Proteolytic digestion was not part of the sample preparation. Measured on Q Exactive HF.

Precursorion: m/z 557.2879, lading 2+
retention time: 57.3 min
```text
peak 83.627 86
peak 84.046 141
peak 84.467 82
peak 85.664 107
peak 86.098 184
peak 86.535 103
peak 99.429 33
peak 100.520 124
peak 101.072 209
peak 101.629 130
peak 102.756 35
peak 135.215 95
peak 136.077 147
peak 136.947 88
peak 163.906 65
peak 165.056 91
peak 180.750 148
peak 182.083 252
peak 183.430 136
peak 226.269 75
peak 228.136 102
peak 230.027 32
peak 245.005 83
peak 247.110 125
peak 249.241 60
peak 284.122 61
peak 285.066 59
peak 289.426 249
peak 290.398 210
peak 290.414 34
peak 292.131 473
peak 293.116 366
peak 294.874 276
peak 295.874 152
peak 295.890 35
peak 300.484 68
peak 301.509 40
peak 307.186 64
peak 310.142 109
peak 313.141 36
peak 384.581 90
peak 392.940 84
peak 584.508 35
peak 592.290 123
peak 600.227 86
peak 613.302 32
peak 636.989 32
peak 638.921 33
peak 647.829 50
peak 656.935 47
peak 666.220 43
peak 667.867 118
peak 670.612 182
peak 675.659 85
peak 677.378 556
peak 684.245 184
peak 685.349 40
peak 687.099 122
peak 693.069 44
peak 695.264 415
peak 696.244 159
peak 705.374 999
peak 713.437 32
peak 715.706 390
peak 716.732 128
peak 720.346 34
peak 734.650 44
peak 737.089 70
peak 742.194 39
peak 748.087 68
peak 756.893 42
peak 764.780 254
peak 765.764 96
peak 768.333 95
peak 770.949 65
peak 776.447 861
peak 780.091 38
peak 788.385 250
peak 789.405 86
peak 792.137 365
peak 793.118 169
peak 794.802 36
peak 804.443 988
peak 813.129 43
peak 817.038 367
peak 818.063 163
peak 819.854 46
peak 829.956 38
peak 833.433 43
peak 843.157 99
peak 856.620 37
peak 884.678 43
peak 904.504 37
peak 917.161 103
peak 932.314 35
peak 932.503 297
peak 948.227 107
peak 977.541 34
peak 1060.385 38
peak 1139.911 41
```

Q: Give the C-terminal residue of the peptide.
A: The residue is tyrosine (Y).

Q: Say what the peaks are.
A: 182.083 [y1], 310.142 [y2], 592.290 [b5], 705.374 [b6], 804.443 [b7], 932.503 [b8], 292.131 [y2-H2O], 293.116 [y2-NH3], 677.378 [a6], 776.447 [a7], 904.504 [a8], 84.046 [immonium Q-NH3], 86.098 [immonium L/I], 101.072 [immonium Q], 136.077 [immonium Y]

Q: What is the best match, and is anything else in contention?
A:
1) GQRSYLVQY (confident)